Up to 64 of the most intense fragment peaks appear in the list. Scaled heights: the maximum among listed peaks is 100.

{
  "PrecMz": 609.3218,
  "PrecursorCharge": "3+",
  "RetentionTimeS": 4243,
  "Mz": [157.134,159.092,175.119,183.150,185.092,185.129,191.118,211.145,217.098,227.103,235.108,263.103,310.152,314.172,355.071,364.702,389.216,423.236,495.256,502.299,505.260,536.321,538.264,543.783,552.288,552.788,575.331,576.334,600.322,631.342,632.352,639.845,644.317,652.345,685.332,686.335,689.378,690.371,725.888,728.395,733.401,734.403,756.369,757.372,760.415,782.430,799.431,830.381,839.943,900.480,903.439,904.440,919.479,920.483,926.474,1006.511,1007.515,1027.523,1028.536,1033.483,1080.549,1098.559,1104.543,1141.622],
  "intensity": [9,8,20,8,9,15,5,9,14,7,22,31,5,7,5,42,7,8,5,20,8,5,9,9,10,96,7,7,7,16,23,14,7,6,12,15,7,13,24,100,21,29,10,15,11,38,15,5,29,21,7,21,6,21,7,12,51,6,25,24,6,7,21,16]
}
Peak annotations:
| m/z | ion |
|---|---|
| 175.12 | y1 |
| 389.22 | y3 |
| 502.30 | y4 |
| 631.34 | y5 |
| 728.40 | y6 |
| 364.70 | y6(2+) |
| 799.43 | y7 |
| 900.48 | y8 |
| 1028.54 | y9 |
| 1141.62 | y10 |
| 639.85 | y11(2+) |
| 690.37 | y12(2+) |
| 725.89 | y13(2+) |
| 782.43 | y14(2+) |
| 839.94 | y15(2+) |
| 263.10 | b2 |
| 685.33 | b6 |
| 926.47 | b8 |
| 1027.52 | b9 |
| 1098.56 | b10 |
| 505.26 | b9-H2O(2+) |
| 1080.55 | b10-H2O |
| 235.11 | a2 |
| 157.13 | int IA-CO |
| 185.13 | int IA |
| 227.10 | int PE |
| 310.15 | int ATH |
| 423.24 | int IATH |
Candidates: {"FDIATHLQTAPELVDR": 0.99}
Formula: C81H128N22O26
Calculated monoisotopic mass: 1824.9370 Da
Precursor error: +3.6 ppm
Backbone bonds with an ion: 14 of 15
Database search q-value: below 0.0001
Organism: Cricetulus griseus
Observed mass: 1824.944 Da
Probable co-eluting peptide: IPSWTGPGFVR/2 at m/z 608.83, with b2 211.15, y5 575.33, y6 632.35, y7 733.40, y8 919.48, y9 1006.51

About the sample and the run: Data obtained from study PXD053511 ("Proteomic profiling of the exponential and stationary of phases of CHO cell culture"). The sample is from Cricetulus griseus. The sample: strain: CHO-K1GS (non-antibody producing); material: cell pellet; medium: CD FortiCHO with 4 mM L-glutamine; treatment: cycloheximide before harvest; dose: 100 µg/ml for 5 min; time: 96 h (exponential phase). Digestion was done with trypsin. Fragmentation was carried out by HCD, with Orbitrap Eclipse as the instrument.